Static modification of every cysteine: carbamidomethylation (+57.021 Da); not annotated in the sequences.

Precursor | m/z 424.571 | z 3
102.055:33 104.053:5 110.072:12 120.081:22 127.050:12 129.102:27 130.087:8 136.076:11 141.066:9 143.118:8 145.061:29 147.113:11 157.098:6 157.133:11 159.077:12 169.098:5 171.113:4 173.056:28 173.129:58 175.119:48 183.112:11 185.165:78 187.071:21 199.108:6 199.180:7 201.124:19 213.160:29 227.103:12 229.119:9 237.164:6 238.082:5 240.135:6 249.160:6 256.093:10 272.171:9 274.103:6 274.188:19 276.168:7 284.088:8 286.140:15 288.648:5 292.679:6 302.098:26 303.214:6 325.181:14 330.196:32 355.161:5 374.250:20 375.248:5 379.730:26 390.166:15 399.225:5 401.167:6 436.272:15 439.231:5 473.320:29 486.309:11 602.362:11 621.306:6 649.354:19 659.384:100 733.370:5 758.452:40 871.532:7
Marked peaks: imm(E) 102.055 | internal VG-CO 129.102 | internal VA-CO 143.118 | a_2 145.061 | internal VG 157.098 | internal GE-CO 159.077 | internal VA 171.113 | b_2 173.056 | y_1 175.119 | internal VL-CO 185.165 | internal GE 187.071 | internal EV-CO 201.124 | internal VL 213.160 | internal EV 229.119 | y_4++ 237.164 | a_3 274.103 | b_3-H2O 284.088 | internal GEV 286.140 | y_5-H2O++ 292.679 | b_3 302.098 | y_2 303.214 | y_6++ 330.196 | y_3 374.250 | y_7++ 379.730 | internal GEVL 399.225 | b_4 401.167 | y_8++ 436.272 | y_4 473.320 | y_5 602.362 | y_6 659.384 | y_7 758.452 | y_8 871.532
Plausible peptides:
  N[Deamidated]GEVLVGEVAKR [firm, 98%]
PTMs: deamidation on N1 | Formula: C54H94N16O19 | Matched intensity: 67% | Bond coverage: 10 of 11 | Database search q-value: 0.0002 | Protein: Chaperone protein DnaK (dnaK, A0ABY6IB50) | Position in protein: 45-56 | Measured neutral mass: 1270.691 Da | Residues the ladder does not order: N1-G2

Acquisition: Organism: Streptomyces peucetius subsp. caesius. Digest: trypsin. For these measurements the instrument was Q Exactive HF and fragmentation was done by HCD.